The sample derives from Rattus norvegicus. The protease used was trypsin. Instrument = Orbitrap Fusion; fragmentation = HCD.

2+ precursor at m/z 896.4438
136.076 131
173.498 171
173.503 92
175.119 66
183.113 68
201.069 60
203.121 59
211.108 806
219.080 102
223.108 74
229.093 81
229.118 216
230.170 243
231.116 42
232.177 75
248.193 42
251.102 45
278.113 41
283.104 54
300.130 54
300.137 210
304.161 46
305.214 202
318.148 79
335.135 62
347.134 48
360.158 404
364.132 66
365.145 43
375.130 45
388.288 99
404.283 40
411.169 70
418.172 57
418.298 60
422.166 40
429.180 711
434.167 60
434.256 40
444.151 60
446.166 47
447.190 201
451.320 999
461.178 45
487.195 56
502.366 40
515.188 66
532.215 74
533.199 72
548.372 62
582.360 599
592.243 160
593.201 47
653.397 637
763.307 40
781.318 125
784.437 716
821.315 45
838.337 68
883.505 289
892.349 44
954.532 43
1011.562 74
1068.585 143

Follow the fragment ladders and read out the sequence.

Precursor at m/z 896.4438 and 2+, hence neutral mass 1790.873 Da.

y series (read from the C-terminus; start 19.018, water plus a proton):
y1 451.320: +432.302 = K(+304.21)
y2 582.360: +131.040 = M
y3 653.397: +71.037 = A
y4 784.437: +131.040 = M
y5 883.505: +99.068 = V
y(n) 1011.562: +128.057 = a gap consistent with Q, or A + G
y(n) 1068.585: +57.023 = G
From the last y ion up to MH+: 723.30 = a stretch that the mass alone does not identify

b ions read from the N-terminal end; the starting point is a proton (1.007):
b2 229.118: +228.111 = a gap consistent with D + L/I, or E + V, or M + P
b3 360.158: +131.040 = M
b4 447.190: +87.032 = S
b(n) 781.318: +334.128 = a stretch that the mass alone does not identify
b(n) 838.337: +57.019 = G

Between the cleavages of b 447.190 and y 1068.585, by the precursor mass: 277.11 = a gap consistent with N + Y
Between the cleavages of b 838.337 and y 883.505, by the precursor mass: 71.05 = A

Result: (228.111 Da)MS(277.11 Da)GGAVMAMK[+304.2071], incomplete where a mass is shown.

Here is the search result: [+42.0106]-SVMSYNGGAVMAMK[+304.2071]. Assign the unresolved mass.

The gap of 228.111 is [+42.0106]-SV, calculated 228.111.
The gap of 277.11 is YN, calculated 277.106.
The whole peptide comes to 1790.869 Da, against 1790.873 measured.

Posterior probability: 99%
Fragment annotation: 451.320: y1, 582.360: y2, 653.397: y3, 784.437: y4, 883.505: y5, 1011.562: y7, 1068.585: y8, 229.118: b2, 360.158: b3, 447.190: b4, 781.318: b7, 838.337: b8, 211.108: b2-H2O, 429.180: b4-H2O, 592.243: b5-H2O, 763.307: b7-H2O, 821.315: b8-NH3, 892.349: b9-NH3, 201.069: int MS-H2O, 203.121: int VM-CO, 219.080: int MS, 223.108: int SY-CO, 229.093: int NGG, 231.116: int VM, 251.102: int SY, 278.113: int YN, 300.130: int NGGA, 300.137: int VMS-H2O, 318.148: int VMS, 335.135: int YNG, 347.134: int SYN-H2O, 365.145: int SYN, 422.166: int SYNG, 136.076: imm(Y), 305.214: tag ion